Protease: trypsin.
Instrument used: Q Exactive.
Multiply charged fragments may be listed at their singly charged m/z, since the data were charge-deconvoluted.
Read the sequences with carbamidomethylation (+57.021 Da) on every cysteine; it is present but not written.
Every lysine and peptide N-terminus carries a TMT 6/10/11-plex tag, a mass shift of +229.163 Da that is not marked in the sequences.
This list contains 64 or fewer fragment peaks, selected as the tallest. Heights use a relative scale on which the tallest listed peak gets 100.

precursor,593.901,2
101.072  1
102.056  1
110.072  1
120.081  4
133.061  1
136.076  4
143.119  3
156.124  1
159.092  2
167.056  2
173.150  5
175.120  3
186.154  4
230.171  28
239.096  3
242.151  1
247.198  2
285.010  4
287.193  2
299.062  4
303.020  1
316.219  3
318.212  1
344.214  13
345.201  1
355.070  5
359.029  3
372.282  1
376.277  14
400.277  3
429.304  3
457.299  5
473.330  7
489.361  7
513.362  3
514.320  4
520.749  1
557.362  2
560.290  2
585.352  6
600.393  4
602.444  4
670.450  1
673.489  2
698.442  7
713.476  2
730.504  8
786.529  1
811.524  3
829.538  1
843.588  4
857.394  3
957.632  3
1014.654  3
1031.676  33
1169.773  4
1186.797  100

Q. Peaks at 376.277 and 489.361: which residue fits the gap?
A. The residue matching the gap of 113.084 is leucine or isoleucine (L/I), residue mass 113.084.

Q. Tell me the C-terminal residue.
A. K = lysine.

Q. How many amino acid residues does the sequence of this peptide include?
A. It contains 7 residues.

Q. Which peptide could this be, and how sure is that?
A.
1. NLGALLK - 0.99

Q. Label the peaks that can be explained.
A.
230.171 cleaved tag
242.151 int. LGA
316.219 a1
344.214 b1
376.277 y1
429.304 a2
457.299 b2
489.361 y2
514.320 b3
557.362 a4
585.352 b4
602.444 y3
670.450 a5
673.489 y4
698.442 b5
713.476 y5-NH3
730.504 y5
811.524 b6
843.588 y6
1186.797 precursor

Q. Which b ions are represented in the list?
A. b1, b2, b3, b4, b5 and b6.

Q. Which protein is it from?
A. 30S ribosomal protein S1 (rpsA, Q0KDH6), residues 550 to 556.

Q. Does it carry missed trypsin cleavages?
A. No missed cleavages.